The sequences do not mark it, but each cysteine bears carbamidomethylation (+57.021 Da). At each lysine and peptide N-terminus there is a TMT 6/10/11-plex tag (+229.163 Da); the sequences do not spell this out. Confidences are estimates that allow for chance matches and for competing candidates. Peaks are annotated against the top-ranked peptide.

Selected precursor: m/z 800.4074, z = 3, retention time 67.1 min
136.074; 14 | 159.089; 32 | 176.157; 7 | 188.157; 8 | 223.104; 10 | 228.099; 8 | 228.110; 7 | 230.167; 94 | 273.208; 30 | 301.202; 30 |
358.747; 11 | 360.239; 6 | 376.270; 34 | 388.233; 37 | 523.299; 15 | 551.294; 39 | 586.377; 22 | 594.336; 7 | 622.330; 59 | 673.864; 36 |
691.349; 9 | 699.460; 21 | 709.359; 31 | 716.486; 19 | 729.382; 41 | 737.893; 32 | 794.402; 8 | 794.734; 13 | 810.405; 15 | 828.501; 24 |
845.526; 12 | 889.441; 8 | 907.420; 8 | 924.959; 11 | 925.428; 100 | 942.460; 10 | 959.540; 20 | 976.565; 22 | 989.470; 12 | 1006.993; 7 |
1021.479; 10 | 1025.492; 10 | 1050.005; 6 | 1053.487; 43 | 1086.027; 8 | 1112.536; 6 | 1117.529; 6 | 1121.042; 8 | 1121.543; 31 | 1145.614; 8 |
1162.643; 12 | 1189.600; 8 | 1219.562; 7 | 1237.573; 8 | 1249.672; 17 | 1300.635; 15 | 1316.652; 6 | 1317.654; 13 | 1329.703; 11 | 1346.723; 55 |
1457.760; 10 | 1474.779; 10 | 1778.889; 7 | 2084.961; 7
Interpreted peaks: 925.43 = b7, 230.17 = cleaved tag, 622.33 = b4, 1346.72 = y9, 1053.49 = b8, 729.38 = y10-NH3++, 551.29 = b3, 388.23 = b2, 673.86 = y9++, 376.27 = y1, 737.89 = y10++, 159.09 = immonium W, 709.36 = b5, 301.20 = b1, 273.21 = a1, 828.50 = y5-NH3, 586.38 = y3-NH3, 976.57 = y6, 699.46 = y4-NH3, 959.54 = y6-NH3, 716.49 = y4, 1249.67 = y8, 523.30 = a3, 810.41 = b6, 136.07 = immonium Y, 794.73 = precursor-NH3+++, 845.53 = y5, 1162.64 = y7, 924.96 = y14++, 358.75 = y4++, 1329.70 = y9-NH3, 1474.78 = y10, 1457.76 = y10-NH3, 1025.49 = a8, 691.35 = b5-H2O, 907.42 = b7-H2O, 1145.61 = y7-NH3, 889.44 = y13++, 794.40 = precursor-H2O+++, 1237.57 = b10, 594.34 = a4, 1219.56 = b10-H2O, 360.24 = a2, 1050.01 = y16++
Suggested sequence: ASYASTDQPSWMELARK
Certainty: 99%
Formula: C100[13C]8H169N25[15N]2O32S
Precursor error: -14.7 ppm
Matched intensity: 84%
Backbone bonds with an ion: 14 of 16
From protein: Capping protein inhibiting regulator of actin like (Cracdl, E9Q3M9)
Residues: 1146-1162
Order not shown by the fragments: L14-R16

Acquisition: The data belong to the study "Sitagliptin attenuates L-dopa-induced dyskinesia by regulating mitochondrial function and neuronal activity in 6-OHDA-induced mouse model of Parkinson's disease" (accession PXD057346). The biological source of the sample is Mus musculus. The study tests whether sitagliptin, an antidiabetic drug, reduces L-dopa-induced dyskinesia in a mouse model of Parkinson's disease made by unilateral 6-OHDA lesion. Lesioned mice received L-dopa with vehicle or with sitagliptin for 11 days, and striatal proteomes were compared by TMT 11-plex labelling with high-pH fractionation. The sample: run type: fraction series; material: striatum; mixed conditions: vehicle + L-dopa and sitagliptin + L-dopa; fraction: fraction 09. Digestion: trypsin. Instrument = Orbitrap Exploris 240; fragmentation = HCD.